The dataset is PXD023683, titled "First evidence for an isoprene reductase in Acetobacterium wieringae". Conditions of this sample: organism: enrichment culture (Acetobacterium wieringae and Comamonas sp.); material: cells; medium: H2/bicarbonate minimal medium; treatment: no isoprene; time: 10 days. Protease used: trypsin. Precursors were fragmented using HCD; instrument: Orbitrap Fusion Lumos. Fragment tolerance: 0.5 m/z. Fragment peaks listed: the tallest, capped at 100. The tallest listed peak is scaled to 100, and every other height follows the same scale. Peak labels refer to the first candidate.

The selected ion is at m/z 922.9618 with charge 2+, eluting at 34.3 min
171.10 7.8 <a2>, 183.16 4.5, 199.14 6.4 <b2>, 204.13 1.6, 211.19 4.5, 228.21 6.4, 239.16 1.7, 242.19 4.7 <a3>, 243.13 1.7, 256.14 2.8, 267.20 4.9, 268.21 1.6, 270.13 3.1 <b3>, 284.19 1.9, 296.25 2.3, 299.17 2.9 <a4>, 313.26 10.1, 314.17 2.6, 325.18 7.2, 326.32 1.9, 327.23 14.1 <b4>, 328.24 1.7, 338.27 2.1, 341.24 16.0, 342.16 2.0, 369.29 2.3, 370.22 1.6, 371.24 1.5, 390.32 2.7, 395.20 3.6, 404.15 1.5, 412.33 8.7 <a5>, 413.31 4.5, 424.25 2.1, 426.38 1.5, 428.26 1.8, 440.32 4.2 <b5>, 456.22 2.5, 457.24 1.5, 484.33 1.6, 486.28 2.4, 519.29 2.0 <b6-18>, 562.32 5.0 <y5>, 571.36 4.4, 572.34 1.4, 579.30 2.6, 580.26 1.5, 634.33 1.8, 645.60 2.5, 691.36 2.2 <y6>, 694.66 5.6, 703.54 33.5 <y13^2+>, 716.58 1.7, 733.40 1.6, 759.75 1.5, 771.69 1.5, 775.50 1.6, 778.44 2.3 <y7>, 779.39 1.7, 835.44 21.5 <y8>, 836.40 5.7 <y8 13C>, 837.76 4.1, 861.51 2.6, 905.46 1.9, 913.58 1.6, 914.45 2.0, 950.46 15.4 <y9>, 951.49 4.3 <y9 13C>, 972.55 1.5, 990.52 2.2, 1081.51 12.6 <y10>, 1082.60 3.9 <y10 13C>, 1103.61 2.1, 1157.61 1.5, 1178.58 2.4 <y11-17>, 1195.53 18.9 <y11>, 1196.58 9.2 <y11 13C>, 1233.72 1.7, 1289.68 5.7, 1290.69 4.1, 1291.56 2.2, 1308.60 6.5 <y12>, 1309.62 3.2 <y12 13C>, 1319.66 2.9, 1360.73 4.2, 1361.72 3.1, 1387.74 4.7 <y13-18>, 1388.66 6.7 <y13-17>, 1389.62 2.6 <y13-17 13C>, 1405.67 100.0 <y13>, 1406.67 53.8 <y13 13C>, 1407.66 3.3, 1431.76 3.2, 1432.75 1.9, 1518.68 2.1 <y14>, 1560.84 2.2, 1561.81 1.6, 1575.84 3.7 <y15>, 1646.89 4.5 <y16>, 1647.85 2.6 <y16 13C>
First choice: VVAGLPLNMDGSESAQTR
Match probability: 0.99
Formula: C76H129N23O28S
Monoisotopic mass: 1843.9098 Da
Precursor error: -0.4 ppm
Share of listed intensity explained: 66%
Precursor neutral mass: 1843.909 Da